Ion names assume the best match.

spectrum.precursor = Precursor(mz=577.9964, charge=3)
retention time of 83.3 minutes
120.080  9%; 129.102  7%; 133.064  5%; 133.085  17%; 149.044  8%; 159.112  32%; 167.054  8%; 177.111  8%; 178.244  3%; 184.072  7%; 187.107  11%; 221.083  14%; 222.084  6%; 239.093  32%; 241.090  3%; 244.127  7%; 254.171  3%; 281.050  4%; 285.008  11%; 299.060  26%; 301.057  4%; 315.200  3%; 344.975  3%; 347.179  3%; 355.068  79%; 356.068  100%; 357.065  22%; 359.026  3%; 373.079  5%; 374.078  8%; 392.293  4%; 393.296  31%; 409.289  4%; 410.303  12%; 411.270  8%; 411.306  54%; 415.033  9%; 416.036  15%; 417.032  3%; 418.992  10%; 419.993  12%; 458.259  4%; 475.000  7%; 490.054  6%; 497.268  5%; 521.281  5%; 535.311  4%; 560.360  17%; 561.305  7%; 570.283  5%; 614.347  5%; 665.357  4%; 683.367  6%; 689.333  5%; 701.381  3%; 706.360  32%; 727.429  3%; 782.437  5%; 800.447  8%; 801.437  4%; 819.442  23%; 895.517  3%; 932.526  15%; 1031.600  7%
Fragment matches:
521.28  y5
706.36  y7 +QG
819.44  y8 +L
932.53  y9 +L
1031.60  y10 +V
187.11  b2 +SV
244.13  b3 +G
701.38  b8
800.45  b9 +V
689.33  y7-17
570.28  b7-18
683.37  b8-18
782.44  b9-18
895.52  b10-18
159.11  a2
120.08  imm. F
801.44  b9 iso1
Candidates, best first:
  SVGVSGTLVLLQGARGFA, 90%
Elemental formula: C77H130N22O23 | Precursor mass error: -0.3 ppm | Share of listed intensity explained: 23% | Cleavages seen: 7 of 17 | Source protein: Monocyte differentiation antigen CD14 (CD14, P08571) | Position in protein: 358-375 | Species: Homo sapiens | Observed mass: 1730.967 Da | Residues the ladder does not order: S1-V2, V4-L8, Q12-G13, A14-A18

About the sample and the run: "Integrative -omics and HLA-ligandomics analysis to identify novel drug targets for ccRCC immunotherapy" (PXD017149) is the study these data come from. Source organism: Homo sapiens. Sample conditions: material: tumor tissue; clinical group: clear cell renal cell carcinoma; extract: HLA class II peptides (Tü39 and L243 immunoprecipitation). These are peptides measured without any protease digest. Precursors were fragmented using HCD; instrument: LTQ Orbitrap.